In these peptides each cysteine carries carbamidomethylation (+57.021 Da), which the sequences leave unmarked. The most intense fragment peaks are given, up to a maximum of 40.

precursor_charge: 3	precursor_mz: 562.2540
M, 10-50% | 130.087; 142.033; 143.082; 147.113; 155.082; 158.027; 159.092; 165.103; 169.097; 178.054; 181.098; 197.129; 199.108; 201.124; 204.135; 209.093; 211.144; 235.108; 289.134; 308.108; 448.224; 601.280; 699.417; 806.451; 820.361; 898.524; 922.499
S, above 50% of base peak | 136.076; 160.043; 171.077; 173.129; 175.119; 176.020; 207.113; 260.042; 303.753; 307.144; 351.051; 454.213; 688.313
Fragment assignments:
- y1 +K, 147.113
- y2 +C, 307.144
- y3 +F, 454.213
- y4 +F, 601.280
- y5 +S, 688.313
- y1-NH3, 130.087
- y2-H2O, 289.134
- b8-CH4SO, 820.361
Match: N[+0.9840]GM[+15.9949]LHGEQISFFCK - moderate

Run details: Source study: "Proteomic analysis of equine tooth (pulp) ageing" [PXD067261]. The sample is from Equus caballus. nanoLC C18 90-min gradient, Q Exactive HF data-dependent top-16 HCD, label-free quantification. Sample details: material: dental pulp of cheek tooth; extract: guanidine hydrochloride extract. The peptides come from proteins digested with trypsin. The experiment used Q Exactive HF as its mass spectrometer.